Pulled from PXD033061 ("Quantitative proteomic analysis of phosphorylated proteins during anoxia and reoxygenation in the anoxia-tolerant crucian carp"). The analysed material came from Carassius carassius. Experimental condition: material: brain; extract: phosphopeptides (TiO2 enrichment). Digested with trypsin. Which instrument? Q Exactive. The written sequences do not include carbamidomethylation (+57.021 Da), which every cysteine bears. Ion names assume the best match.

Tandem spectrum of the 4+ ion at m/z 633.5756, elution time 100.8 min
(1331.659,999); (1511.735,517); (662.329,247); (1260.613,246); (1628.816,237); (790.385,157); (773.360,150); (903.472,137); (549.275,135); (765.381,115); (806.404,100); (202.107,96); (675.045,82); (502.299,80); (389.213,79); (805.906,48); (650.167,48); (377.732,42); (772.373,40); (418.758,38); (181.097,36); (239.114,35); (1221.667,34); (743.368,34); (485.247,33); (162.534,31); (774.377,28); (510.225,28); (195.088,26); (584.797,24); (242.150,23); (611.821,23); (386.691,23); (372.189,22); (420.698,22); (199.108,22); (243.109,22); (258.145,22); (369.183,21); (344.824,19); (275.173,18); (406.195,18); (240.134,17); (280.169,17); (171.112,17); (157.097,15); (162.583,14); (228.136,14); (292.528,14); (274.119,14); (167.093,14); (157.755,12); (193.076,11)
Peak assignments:
167.093 → a2
171.112 → internal PT-CO
181.097 → internal PT-H2O
195.088 → b2
199.108 → internal PT
228.136 → internal LN
242.150 → internal LQ
243.109 → internal NQ
258.145 → y2-NH3
275.173 → y2
372.189 → y3-NH3
389.213 → y3
485.247 → b8++
502.299 → y4
549.275 → b9++
662.329 → y5
765.381 → b13++
773.360 → y6-NH3
790.385 → y6
805.906 → b14-H2O++
806.404 → b14-NH3++
903.472 → y7
1260.613 → b10
1331.659 → b11
1511.735 → b13-H2O
1628.816 → b14
Ranked matches:
1. HGKRDDFLQYAPTVLQCLNQK [high, 99%]
PTMs: only the fixed ones; Molecular formula: C111H175N33O33S; Calculated mass: 2530.2751 Da; Mass error: -0.7 ppm; Backbone bonds with an ion: 12 of 20; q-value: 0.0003; Precursor neutral mass: 2530.273 Da; Residues the ladder does not order: H1-G2, K3-L8, P12-T13, Q20-K21